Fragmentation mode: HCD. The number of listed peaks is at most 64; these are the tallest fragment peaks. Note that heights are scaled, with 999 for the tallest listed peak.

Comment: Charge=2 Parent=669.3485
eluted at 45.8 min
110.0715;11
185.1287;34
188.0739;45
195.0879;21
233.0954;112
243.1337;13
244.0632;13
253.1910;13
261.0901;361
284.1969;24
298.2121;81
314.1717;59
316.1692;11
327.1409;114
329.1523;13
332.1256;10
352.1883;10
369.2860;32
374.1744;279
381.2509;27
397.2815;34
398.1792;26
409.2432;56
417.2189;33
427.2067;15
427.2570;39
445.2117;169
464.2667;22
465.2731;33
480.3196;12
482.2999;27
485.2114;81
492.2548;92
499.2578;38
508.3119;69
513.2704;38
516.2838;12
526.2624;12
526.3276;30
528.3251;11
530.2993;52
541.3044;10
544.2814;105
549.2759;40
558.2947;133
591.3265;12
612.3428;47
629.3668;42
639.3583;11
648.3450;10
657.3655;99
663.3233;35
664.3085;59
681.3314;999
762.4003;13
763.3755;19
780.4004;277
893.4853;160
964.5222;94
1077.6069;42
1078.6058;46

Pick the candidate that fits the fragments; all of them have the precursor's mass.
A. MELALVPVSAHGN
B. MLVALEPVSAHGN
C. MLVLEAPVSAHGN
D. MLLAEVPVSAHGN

Final answer: A, MELALVPVSAHGN.

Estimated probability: 99%
Annotation: 327.14 is y3 | 398.18 is y4 | 485.21 is y5 | 681.33 is y7 | 780.40 is y8 | 893.49 is y9 | 964.52 is y10 | 1077.61 is y11 | 261.09 is b2 | 374.17 is b3 | 445.21 is b4 | 558.29 is b5 | 657.37 is b6 | 663.32 is y7-H2O | 664.31 is y7-NH3 | 763.38 is y8-NH3 | 530.30 is y11-H2O²⁺ | 639.36 is b6-H2O | 233.10 is a2 | 417.22 is a4 | 629.37 is a6 | 185.13 is internal LA | 195.09 is internal HG | 243.13 is internal EL | 284.20 is internal ALV | 298.21 is internal LAL | 314.17 is internal ELA | 381.25 is internal ALVP | 397.28 is internal LALV | 427.26 is internal ELAL | 492.25 is internal PVSAH | 549.28 is internal PVSAHG | 110.07 is immonium H | 1078.61 is y11 isotope